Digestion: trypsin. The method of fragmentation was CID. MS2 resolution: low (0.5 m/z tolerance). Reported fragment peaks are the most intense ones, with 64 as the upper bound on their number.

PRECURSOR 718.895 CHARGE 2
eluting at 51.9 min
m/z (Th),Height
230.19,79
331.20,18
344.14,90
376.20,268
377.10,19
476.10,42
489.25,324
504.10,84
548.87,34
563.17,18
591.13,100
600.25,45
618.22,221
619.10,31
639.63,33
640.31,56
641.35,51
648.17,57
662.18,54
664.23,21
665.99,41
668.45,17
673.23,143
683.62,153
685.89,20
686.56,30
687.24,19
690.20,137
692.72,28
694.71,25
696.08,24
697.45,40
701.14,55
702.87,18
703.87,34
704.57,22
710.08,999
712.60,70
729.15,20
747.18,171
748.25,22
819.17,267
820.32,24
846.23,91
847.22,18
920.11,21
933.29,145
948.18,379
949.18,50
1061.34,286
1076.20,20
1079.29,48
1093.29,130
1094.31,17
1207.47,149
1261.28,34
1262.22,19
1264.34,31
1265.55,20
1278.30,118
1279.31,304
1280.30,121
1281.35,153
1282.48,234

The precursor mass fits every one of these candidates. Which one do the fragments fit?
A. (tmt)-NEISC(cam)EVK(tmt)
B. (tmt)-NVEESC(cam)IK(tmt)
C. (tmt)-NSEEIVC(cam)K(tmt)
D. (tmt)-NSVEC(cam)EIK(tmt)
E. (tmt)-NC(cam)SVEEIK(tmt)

The answer is E, (tmt)-NC(cam)SVEEIK(tmt).

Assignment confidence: 99%
Annotated peaks:
| m/z | ion |
|---|---|
| 710.08 | precursor-H2O++ |
| 948.18 | b6 |
| 489.25 | y2 |
| 1061.34 | b7 |
| 376.20 | y1 |
| 819.17 | b5 |
| 618.22 | y3 |
| 747.18 | y4 |
| 933.29 | y6 |
| 673.23 | b4-NH3 |
| 690.20 | b4 |
| 1093.29 | y7 |
| 591.13 | b3 |
| 846.23 | y5 |
| 344.14 | b1 |
| 504.10 | b2 |
| 662.18 | a4 |
| 949.18 | b6 iso1 |
| 600.25 | y3-H2O |
| 476.10 | a2 |
| 619.10 | y3 iso1 |
| 820.32 | b5 iso1 |
| 748.25 | y4 iso1 |
| 729.15 | y4-H2O |
| 377.10 | y1 iso1 |
| 563.17 | a3 |
| 847.22 | y5 iso1 |
| 1094.31 | y7 iso1 |